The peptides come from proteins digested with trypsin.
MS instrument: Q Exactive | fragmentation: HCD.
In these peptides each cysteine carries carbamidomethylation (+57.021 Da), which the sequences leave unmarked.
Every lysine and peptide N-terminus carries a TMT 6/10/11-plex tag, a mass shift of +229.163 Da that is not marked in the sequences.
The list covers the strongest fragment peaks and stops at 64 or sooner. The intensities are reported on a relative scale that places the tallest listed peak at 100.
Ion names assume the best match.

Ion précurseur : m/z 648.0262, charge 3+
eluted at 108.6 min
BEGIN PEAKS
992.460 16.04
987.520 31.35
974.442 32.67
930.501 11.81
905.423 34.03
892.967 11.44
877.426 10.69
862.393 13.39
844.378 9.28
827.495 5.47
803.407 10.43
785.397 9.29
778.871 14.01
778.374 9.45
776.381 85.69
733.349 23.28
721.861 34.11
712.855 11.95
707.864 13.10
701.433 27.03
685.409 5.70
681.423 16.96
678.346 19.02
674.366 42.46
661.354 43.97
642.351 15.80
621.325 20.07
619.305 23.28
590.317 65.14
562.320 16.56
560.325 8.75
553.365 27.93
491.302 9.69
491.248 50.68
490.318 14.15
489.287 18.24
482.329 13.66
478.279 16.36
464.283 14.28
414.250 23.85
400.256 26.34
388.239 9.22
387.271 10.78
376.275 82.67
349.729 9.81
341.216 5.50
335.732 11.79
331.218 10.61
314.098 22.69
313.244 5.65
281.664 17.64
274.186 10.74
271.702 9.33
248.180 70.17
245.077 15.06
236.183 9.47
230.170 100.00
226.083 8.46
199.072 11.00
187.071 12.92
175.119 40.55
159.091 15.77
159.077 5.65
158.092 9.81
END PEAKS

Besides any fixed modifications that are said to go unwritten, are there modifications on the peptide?
The answer is no.

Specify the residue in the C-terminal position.
R, that is, arginine.

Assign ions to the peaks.
y1+ = 175.12; y2+ = 274.19; y3+ = 387.27; y6+ = 701.43; y9+ = 930.50; y10+ = 987.52; b4++ = 349.73; b5+ = 827.50; b5++ = 414.25; b6++ = 478.28; b10++ = 621.33; b11++ = 678.35; b12++ = 721.86; y1-NH3+ = 158.09; b2-NH3+ = 482.33; b3-NH3+ = 553.37; b4-NH3+ = 681.42; b4-NH3++ = 341.22; b12-H2O++ = 712.86; p-NH3+++ = 642.35; intact tag = 230.17

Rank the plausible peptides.
RLAQEQGGGDNSLLVR
ID confidence: high, 99%
Close rivals: none found

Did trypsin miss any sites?
After R1; 1 in total.

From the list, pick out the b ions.
b4, b5, b6, b10, b11 and b12.

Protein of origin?
Vacuolar protein sorting-associated protein 51 homolog (VPS51, Q9UID3), residues 355 to 370.